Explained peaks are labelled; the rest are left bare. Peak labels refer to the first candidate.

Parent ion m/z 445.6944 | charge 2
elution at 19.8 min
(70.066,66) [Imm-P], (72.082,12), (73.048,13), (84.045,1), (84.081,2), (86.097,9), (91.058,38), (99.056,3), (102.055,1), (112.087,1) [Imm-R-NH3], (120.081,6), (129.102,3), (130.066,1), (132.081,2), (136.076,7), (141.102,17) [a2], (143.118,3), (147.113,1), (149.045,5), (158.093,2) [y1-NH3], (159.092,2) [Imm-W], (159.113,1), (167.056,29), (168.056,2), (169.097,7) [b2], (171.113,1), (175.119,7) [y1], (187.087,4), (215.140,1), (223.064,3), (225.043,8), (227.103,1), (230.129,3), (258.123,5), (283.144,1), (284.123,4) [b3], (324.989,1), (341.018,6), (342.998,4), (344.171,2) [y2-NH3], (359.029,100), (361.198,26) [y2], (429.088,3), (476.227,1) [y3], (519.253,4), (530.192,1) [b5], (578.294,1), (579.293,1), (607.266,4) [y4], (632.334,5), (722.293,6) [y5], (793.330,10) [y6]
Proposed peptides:
1. PADMDWR [near certain]
Molecular formula: C38H55N11O12S
Calculated mass: 889.3752 Da
Explained intensity: 35%
Observed mass: 889.374 Da
Order taken from the database: none

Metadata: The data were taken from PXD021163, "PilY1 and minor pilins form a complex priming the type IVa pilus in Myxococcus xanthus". Sample species: Myxococcus xanthus DK 1622. Conditions of this sample: strain: DK1622 derivative. Proteins were subjected to digestion with trypsin. MS instrument: Q Exactive.